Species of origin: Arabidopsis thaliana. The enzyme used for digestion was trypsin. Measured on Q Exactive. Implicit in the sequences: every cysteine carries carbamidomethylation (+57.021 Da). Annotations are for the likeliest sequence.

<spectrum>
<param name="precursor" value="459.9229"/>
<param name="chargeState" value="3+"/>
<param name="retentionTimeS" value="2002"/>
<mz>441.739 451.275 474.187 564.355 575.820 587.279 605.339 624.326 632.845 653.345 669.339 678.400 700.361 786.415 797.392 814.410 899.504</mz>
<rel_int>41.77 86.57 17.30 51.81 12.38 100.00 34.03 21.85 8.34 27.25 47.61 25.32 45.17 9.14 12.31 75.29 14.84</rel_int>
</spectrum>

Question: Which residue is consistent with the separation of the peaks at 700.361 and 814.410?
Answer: The residue matching the gap of 114.049 is asparagine (N), residue mass 114.043.

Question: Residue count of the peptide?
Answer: 11 residues long.

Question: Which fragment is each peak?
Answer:
b5: 587.279
y3: 451.275
b7: 814.410
y4: 564.355
b6: 700.361
y5: 678.400
y10-NH3²⁺: 624.326
b7-NH3: 797.392
a7: 786.415
y10²⁺: 632.845

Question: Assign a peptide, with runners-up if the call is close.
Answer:
1. LDRSDLNLLYR [high, 99%]

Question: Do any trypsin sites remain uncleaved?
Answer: 1 altogether: after R3.

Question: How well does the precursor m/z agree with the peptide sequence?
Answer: Error in ppm: +4.1 (calculated m/z 459.9210).

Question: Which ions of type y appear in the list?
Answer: y3, y4, y5 and y10.